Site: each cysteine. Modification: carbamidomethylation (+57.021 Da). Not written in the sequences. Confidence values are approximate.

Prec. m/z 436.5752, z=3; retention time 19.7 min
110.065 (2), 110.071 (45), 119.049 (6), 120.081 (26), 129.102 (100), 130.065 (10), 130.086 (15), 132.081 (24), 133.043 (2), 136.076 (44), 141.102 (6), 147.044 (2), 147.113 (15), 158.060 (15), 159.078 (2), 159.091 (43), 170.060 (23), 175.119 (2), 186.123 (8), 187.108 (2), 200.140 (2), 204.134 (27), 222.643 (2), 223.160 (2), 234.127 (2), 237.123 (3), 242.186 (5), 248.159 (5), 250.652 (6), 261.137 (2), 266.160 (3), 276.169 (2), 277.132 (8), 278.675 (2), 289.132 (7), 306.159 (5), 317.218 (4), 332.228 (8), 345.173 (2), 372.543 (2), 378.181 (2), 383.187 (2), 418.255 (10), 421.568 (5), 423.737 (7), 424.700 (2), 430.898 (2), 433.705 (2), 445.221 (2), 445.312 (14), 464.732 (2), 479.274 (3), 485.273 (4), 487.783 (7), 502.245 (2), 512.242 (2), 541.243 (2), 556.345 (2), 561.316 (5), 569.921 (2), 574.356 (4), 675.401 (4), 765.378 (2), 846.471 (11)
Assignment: WFKGNTELKGK (confidence 0.99)
Error: +0.3 ppm; Explained intensity: 54%; Cleavages seen: 9 of 10; Protein: Cell adhesion molecule 1 (CADM1, Q9BY67); Location: 179-189; Species: Homo sapiens; Observed mass: 1306.704 Da; Stretches of unproven order: G4-N5
Interpreted peaks: y1 +K 147.113 | y2 +G 204.134 | y3 +K 332.228 | y4 +L 445.312 | y4²⁺ 223.160 | y5 +E 574.356 | y6 +T 675.401 | y8 +GN 846.471 | y8²⁺ 423.737 | y9²⁺ +K 487.783 | y10²⁺ +F 561.316 | y1-H2O 129.102 | y1-NH3 130.086 | y2-H2O 186.123 | y2-NH3 187.108 | y5-H2O 556.345 | y5-H2O²⁺ 278.675 | y9-NH3²⁺ 479.274 | b3-NH3 445.221 | b4-NH3 502.245 | a2 306.159 | precursor-NH3³⁺ 430.898 | imm(F) 120.081 | imm(W) 159.091

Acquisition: Species of origin: Homo sapiens. Experimental condition: material: urine; clinical group: healthy; extract: protein fraction (ultrafiltration retentate, digested); fraction: fraction 7-9; method: LC-MS/MS, Q Exactive. Fragmentation type: HCD.